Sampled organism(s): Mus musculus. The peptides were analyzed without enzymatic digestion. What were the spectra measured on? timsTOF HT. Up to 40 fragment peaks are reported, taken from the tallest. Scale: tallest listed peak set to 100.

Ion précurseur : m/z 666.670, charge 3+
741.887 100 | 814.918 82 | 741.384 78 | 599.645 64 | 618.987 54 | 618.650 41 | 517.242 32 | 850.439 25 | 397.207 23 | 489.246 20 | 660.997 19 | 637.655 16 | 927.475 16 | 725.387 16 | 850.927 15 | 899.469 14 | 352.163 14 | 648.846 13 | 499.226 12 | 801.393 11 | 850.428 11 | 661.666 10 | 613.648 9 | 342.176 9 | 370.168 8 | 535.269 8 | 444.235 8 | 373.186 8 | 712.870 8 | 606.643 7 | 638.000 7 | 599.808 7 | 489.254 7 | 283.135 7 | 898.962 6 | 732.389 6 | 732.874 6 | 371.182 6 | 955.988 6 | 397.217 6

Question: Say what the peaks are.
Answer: y3 = 397.207, y6 = 725.387, y9++ = 535.269, y11++ = 648.846, y12++ = 712.870, y13++ = 741.384, y14++ = 814.918, y15++ = 850.439, y16++ = 898.962, y16+++ = 599.645, y17++ = 927.475, y17+++ = 618.650, y18++ = 955.988, y18+++ = 637.655, b5 = 370.168, b6 = 517.242, b9 = 801.393, y13-H2O++ = 732.389, y13-NH3++ = 732.874, b5-H2O = 352.163, b6-H2O = 499.226, a5 = 342.176, a6 = 489.246, precursor-NH3+++ = 660.997, internal GPAF = 373.186, y17+++ isotope = 618.987, y13++ isotope = 741.887

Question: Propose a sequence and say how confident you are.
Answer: SGGPAFGQVKSQESQIKSY (99%)